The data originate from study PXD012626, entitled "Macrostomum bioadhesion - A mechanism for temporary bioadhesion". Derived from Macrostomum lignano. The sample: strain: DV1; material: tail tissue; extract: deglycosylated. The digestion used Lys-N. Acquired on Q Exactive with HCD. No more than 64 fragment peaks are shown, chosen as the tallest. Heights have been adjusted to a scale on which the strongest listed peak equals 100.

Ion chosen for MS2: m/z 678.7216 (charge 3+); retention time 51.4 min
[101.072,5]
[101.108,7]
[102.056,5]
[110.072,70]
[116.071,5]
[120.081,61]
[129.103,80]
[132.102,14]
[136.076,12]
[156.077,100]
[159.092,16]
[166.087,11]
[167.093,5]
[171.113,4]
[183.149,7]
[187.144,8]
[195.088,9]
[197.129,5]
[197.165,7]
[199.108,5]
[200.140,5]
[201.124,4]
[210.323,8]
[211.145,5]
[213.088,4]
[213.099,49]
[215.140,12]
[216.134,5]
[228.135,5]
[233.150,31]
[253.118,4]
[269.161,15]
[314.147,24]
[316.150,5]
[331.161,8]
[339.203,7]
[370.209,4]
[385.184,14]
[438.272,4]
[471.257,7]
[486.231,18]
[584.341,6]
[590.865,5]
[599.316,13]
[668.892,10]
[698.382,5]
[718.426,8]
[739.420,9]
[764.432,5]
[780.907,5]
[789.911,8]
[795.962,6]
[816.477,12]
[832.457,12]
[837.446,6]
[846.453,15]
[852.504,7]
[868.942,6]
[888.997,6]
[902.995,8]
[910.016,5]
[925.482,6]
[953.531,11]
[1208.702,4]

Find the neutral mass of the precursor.
2033.143 Da, the result of (m/z minus 1.00728) times 3.

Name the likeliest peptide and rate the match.
1. KSDLLWRVPIQVLTATGH | 99%

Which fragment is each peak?
156.077 [y1]; 213.099 [y2]; 314.147 [y3]; 385.184 [y4]; 486.231 [y5]; 599.316 [y6]; 698.382 [y7]; 739.420 [y13^2]; 795.962 [y14^2]; 852.504 [y15^2]; 910.016 [y16^2]; 953.531 [y17^2]; 216.134 [b2]; 331.161 [b3]; 166.087 [b3^2]; 668.892 [b11^2]; 718.426 [b12^2]; 195.088 [y2-18]; 199.108 [b2-17]; 101.108 [a1]; 183.149 [internal PI-28]; 187.144 [internal LT-28]; 197.129 [internal VP]; 200.140 [internal QV-28]; 211.145 [internal PI]; 215.140 [internal LT]; 228.135 [internal QV]; 316.150 [internal SDL]; 339.203 [internal PIQ]; 438.272 [internal VPIQ]; 101.072 [Imm-Q]; 110.072 [Imm-H]; 159.092 [Imm-W]